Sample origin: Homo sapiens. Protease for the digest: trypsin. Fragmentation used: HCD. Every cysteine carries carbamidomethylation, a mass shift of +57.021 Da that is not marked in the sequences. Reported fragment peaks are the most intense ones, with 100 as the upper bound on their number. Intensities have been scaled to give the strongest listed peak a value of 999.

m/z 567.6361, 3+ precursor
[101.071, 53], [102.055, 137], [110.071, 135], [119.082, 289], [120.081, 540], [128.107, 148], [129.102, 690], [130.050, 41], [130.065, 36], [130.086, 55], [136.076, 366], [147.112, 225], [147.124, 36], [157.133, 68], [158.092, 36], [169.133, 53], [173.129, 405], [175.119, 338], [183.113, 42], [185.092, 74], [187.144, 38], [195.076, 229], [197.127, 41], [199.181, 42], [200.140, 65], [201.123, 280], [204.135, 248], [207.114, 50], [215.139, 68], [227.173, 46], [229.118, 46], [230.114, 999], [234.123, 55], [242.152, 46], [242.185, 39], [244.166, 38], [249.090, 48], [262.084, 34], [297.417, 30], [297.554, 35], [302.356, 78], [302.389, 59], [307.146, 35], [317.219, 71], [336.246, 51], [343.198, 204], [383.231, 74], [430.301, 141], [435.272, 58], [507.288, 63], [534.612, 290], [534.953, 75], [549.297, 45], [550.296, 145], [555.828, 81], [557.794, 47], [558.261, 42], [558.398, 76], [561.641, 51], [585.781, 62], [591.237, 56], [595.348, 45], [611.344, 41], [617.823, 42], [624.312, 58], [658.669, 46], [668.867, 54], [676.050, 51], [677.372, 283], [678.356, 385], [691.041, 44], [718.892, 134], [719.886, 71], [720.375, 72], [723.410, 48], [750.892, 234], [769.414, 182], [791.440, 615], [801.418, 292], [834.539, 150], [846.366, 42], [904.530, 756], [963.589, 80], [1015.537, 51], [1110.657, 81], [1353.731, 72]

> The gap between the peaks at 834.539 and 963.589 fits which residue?
The gap comes to 129.050. The residue that fits is glutamate (E), residue mass 129.043.

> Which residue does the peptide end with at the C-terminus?
Lysine, written K.

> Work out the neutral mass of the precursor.
First m/z − 1.00728, then × 3: 1699.886 Da.

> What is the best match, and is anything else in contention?
1. VTM(ox)NEFEYLKLLGK [99%]

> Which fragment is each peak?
{"102.055": "immonium E", "120.081": "immonium F", "129.102": "y1-H2O", "130.086": "y1-NH3", "136.076": "immonium Y", "147.112": "y1", "173.129": "a2", "183.113": "b2-H2O", "201.123": "b2", "204.135": "y2", "317.219": "y3", "336.246": "y6++", "430.301": "y4", "534.612": "y13+++", "555.828": "y9++", "558.398": "y5", "561.641": "prec-H2O+++", "591.237": "b5", "611.344": "y10-H2O++", "668.867": "y11-NH3++", "677.372": "y11++", "718.892": "y12-CH4SO++", "750.892": "y12++", "769.414": "y13-CH4SO++", "801.418": "y13++", "834.539": "y7", "963.589": "y8", "1110.657": "y9", "1353.731": "y11"}